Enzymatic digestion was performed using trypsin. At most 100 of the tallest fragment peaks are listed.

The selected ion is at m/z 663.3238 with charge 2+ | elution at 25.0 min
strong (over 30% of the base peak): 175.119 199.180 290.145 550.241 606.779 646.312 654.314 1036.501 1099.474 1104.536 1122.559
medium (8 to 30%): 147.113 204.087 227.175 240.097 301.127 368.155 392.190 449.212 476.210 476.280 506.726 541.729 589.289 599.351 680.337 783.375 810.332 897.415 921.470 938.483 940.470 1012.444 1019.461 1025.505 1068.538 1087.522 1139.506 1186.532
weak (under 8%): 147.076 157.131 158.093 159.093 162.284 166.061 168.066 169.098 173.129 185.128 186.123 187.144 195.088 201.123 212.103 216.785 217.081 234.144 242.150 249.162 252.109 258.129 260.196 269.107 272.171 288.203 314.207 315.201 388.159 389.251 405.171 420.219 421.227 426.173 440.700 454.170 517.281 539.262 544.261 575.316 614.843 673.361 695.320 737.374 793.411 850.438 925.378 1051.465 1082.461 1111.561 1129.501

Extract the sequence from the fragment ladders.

In neutral form, the 2+ precursor at m/z 663.3238 has a mass of 1324.633 Da.

y ions in order from the C-terminus, measured from water plus a proton (19.018):
y1 175.119: +156.101 = R
y2 290.145: +115.026 = D
y3 405.171: +115.026 = D
y4 476.210: +71.039 = A
y5 589.289: +113.079 = L/I
y6 646.312: +57.023 = G
y7 783.375: +137.063 = H
y8 897.415: +114.040 = N
y9 1012.444: +115.029 = D
y10 1099.474: +87.030 = S
What is left from the last y ion to MH+: 226.17 = a mass that would fit L/I + L/I

b ions in order from the N-terminus, measured from a proton (1.007):
b2 227.175: +226.168 = a mass that would fit L/I + L/I
b3 314.207: +87.032 = S
b(n) 680.337: +366.130 = an unresolved gap
b(n) 850.438: +170.101 = a mass that would fit A + V, or G + L/I
b(n) 921.470: +71.032 = A
b(n) 1036.501: +115.031 = D
Step from the last b ion to MH+ less water: 271.13 = a mass that would fit D + R

Combined: (226.168 Da)SDNHGLADDR. These steps give only the mass of each gap. I and L are not distinguished.

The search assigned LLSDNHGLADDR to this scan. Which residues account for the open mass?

226.168 Da is LL, whose residues add up to 226.168.
The peptide's calculated mass is 1324.637 Da.

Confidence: 0.99
Peaks accounted for: 158.093 y1-NH3, 173.129 internal LS-CO, 175.119 y1, 185.128 internal LA, 195.088 internal HG, 199.180 a2, 201.123 internal LS, 227.175 b2, 242.150 internal GLA, 252.109 internal NH, 290.145 y2, 314.207 b3, 392.190 y7^2, 405.171 y3, 440.700 y8-NH3^2, 449.212 y8^2, 454.170 internal SDNH, 476.210 y4, 506.726 y9^2, 541.729 y10-NH3^2, 550.241 y10^2, 589.289 y5, 606.779 y11^2, 646.312 y6, 654.314 precursor-H2O^2, 680.337 b6, 783.375 y7, 850.438 b8, 897.415 y8, 921.470 b9, 1012.444 y9, 1036.501 b10, 1099.474 y10